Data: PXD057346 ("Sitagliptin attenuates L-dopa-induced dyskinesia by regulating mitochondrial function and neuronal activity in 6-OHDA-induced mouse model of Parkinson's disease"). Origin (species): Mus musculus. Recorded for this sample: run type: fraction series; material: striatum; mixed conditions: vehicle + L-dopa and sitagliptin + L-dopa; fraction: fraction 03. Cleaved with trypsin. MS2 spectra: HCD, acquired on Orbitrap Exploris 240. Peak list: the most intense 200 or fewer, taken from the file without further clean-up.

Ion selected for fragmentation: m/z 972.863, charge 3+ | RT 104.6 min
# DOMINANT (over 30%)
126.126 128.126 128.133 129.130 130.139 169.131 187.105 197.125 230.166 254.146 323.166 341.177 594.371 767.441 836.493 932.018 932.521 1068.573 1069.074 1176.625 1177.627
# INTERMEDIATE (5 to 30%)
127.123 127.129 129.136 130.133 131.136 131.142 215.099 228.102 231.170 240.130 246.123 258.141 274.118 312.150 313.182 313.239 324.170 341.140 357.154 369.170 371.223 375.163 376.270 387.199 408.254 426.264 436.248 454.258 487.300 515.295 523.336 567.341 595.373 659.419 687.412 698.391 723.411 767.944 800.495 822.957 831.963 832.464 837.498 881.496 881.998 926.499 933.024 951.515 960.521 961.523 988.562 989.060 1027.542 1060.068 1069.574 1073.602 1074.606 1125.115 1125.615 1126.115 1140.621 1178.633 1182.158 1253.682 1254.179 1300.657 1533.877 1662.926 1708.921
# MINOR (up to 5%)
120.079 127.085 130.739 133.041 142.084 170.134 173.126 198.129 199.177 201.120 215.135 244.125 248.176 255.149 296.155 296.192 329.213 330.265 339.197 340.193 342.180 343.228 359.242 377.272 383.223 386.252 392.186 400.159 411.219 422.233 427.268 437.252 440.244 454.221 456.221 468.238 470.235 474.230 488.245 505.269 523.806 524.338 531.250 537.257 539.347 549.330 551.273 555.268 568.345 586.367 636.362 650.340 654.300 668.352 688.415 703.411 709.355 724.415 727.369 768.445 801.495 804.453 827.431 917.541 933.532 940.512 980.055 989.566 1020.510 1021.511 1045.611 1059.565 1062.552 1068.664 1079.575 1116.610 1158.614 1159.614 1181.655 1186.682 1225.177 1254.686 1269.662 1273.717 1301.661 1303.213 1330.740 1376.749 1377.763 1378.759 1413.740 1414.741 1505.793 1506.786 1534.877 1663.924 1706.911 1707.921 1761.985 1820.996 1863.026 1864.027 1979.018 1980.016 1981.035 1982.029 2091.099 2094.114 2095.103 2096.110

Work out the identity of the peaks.
1176.625 [y8] | 169.131 [VP-CO internal] | 230.166 [whole tag] | 128.126 [reporter ion] | 129.130 [reporter ion] | 128.133 [reporter ion] | 130.139 [reporter ion] | 197.125 [VP internal] | 1177.627 [y8 iso1] | 126.126 [reporter ion] | 932.521 [y12++ iso1] | 594.371 [y3] | 1069.074 [y14++ iso1] | 341.177 [PVGS internal] | 932.018 [y12++] | 836.493 [y5] | 767.441 [y9++] | 254.146 [PVG internal] | 187.105 [a2] | 1068.573 [y14++] | 1125.615 [y15++ iso1] | 1125.115 [y15++] | 376.270 [y1] | 723.411 [y4] | 523.336 [y2] | 127.129 [reporter ion] | 831.963 [y10++] | 989.060 [y13++ iso1] | 881.496 [y11++] | 127.123 [reporter ion] | 130.133 [reporter ion] | 881.998 [y11++ iso1] | 454.258 [PVGSI internal] | 767.944 [y9++ iso1] | 129.136 [reporter ion] | 988.562 [y13++] | 274.118 [IC[Carbamidomethyl] internal] | 687.412 [TVEK[TMT6plex] internal] | 951.515 [y6] | 312.150 [b3] | 832.464 [y10++ iso1] | 1126.115 [y15++ iso2] | 487.300 [EK[TMT6plex] internal] | 131.142 [reporter ion] | 215.099 [b2] | 1254.179 [y18++ iso1] | 837.498 [y5 iso1] | 131.136 [reporter ion] | 357.154 [C[Carbamidomethyl]IT-H2O internal] | 240.130 [GSI-H2O internal] | 567.341 [PVGSII internal] | 375.163 [C[Carbamidomethyl]IT internal] | 246.123 [IC[Carbamidomethyl]-CO internal] | 1253.682 [y18++] | 933.024 [y12++ iso2] | 1060.068 [y14-NH3++] | 1182.158 [y16++ iso1] | 258.141 [GSI internal] | 1662.926 [y10] | 1069.574 [y14++ iso2] | 1533.877 [y9] | 595.373 [y3 iso1] | 1178.633 [y8 iso2] | 341.140 [PQD internal] | 698.391 [K[TMT6plex]PQD internal] | 387.199 [IIC[Carbamidomethyl] internal] | 822.957 [y10-H2O++] | 371.223 [GSII internal] | 231.170 [whole tag iso1] | 296.192 [VPV internal] | 1181.655 [y16++] | 468.238 [b5] | 537.257 [b6-H2O] | 1059.565 [y14-H2O++] | 724.415 [y4 iso1] | 1079.575 [y7] | 170.134 [VP-CO internal iso1] | 342.180 [PVGS internal iso1] | 1663.924 [y10 iso1] | 133.041 [imm. C(cam)] | 1254.686 [y18++ iso2] | 586.367 [VEK[TMT6plex] internal] | 688.415 [TVEK[TMT6plex] internal iso1] | 1158.614 [y8-H2O] | 173.126 [SI-CO internal] | 440.244 [a5] | 650.340 [b7-H2O] | 383.223 [a4] | 244.125 [VGS internal] | 555.268 [b6] | 488.245 [IC[Carbamidomethyl]IT internal] | 201.120 [SI internal] | 1116.610 [y15-NH3++] | 1864.027 [y12 iso1] | 1761.985 [y11] | 568.345 [PVGSII internal iso1] | 198.129 [VP internal iso1] | 989.566 [y13++ iso2] | 377.272 [y1 iso1] | 1863.026 [y12] | 1534.877 [y9 iso1] | 524.338 [y2 iso1] | 768.445 [y9++ iso2] | 654.300 [PQDIEA internal] | 1062.552 [y7-NH3] | 474.230 [SIIC[Carbamidomethyl] internal] | 1159.614 [y8-H2O iso1] | 1225.177 [y17++] | 980.055 [y13-NH3++] | 933.532 [y12++ iso3] | 411.219 [b4] | 1303.213 [y19++] | 668.352 [b7] | 359.242 [y1-NH3] | 255.149 [PVG internal iso1] | 454.221 [PQDI internal] | 120.079 [imm. F] | 215.135 [IT internal]

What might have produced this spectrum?
DVPVGSIIC[Carbamidomethyl]ITVEK[TMT6plex]PQDIEAFK[TMT6plex] (99%)

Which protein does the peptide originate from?
Dihydrolipoyllysine-residue acetyltransferase component of pyruvate dehydrogenase complex, mitochondrial (Dlat, Q8BMF4), residues 155 to 176.

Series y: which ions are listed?
y1, y2, y3, y4, y5, y6, y7, y8, y9, y10, y11, y12, y13, y14, y15, y16, y17, y18 and y19.